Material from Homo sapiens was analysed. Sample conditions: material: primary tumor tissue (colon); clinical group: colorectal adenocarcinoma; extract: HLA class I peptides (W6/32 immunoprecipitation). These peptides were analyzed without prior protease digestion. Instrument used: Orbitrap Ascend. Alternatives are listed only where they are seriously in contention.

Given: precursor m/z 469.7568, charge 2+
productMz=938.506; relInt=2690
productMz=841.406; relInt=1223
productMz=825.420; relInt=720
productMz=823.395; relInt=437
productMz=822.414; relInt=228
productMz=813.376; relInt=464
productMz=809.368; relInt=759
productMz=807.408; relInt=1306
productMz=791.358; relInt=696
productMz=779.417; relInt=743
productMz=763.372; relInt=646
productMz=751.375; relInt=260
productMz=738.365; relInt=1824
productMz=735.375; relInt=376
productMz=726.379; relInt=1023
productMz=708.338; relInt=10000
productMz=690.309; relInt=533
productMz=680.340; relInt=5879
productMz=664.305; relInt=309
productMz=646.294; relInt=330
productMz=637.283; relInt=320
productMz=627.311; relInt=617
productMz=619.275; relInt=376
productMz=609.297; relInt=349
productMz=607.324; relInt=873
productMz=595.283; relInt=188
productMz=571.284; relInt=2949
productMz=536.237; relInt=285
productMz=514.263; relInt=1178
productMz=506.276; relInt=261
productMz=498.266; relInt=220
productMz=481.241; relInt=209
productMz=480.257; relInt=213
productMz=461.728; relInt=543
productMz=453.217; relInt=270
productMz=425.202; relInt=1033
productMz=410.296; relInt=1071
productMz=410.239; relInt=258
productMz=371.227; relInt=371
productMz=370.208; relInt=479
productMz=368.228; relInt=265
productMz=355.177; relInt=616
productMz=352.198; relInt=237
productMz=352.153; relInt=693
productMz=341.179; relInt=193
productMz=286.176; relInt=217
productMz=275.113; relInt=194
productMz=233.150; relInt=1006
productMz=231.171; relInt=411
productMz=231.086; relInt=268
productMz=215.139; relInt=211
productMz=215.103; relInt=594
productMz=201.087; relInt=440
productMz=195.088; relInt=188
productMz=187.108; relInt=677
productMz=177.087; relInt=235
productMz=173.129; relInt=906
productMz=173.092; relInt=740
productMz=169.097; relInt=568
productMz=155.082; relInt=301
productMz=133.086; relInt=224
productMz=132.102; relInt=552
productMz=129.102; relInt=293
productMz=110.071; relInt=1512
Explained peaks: 110.071: imm(H) | 132.102: y(1)+ | 231.171: y(2)+ | 368.228: y(3)+ | 514.263: b(4)+ | 571.284: b(5)+ | 708.338: b(6)+ | 779.417: a(7)+ | 807.408: b(7)+ | 938.506: prec+
Hits:
#1 RELDGHVL (90%)
Modified residues: none | Cleavages seen: 4 of 7 | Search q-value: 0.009 | Protein match: Pumilio homolog 1 (PUM1, Q14671) | Protein's organism: Homo sapiens | Precursor neutral mass: 937.499 Da